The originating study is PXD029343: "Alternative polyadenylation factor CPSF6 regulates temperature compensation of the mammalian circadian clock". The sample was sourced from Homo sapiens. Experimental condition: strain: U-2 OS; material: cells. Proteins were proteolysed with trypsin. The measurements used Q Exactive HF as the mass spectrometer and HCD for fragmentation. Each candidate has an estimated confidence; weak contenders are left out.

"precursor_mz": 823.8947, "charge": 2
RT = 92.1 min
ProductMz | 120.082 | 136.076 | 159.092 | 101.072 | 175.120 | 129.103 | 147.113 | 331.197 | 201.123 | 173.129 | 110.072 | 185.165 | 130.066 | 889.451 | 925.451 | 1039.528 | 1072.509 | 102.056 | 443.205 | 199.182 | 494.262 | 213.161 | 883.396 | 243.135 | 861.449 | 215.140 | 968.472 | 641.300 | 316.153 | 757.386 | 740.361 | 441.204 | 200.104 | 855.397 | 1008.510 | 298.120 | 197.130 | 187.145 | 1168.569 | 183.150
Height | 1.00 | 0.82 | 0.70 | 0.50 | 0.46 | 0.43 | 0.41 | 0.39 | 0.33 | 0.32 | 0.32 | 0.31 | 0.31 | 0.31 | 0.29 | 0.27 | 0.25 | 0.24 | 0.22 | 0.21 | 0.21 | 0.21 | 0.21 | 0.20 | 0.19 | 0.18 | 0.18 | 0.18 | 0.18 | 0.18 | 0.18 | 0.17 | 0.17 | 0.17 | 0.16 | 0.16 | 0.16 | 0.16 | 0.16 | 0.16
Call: SLDYEALQEFEFR
Certainty: 99%
Lower-ranked matches: none found
Mods: none | Elemental formula: C75H107N17O25 | Theoretical neutral mass: 1645.7624 Da | Error: +7.6 ppm | Share of listed intensity explained: 40% | Backbone bonds with an ion: 7 of 12 | From protein: Protocadherin beta-14 (PCDHB14, Q9Y5E9) | Order not shown by the fragments: S1-L2, Q8-F12
Peak annotations:
imm. Q: 101.072
imm. E: 102.056
imm. F: 120.082
imm. Y: 136.076
a2: 173.129
y1: 175.120
b2: 201.123
b3: 316.153
y6: 855.397
y7: 968.472
y8: 1039.528
y9: 1168.569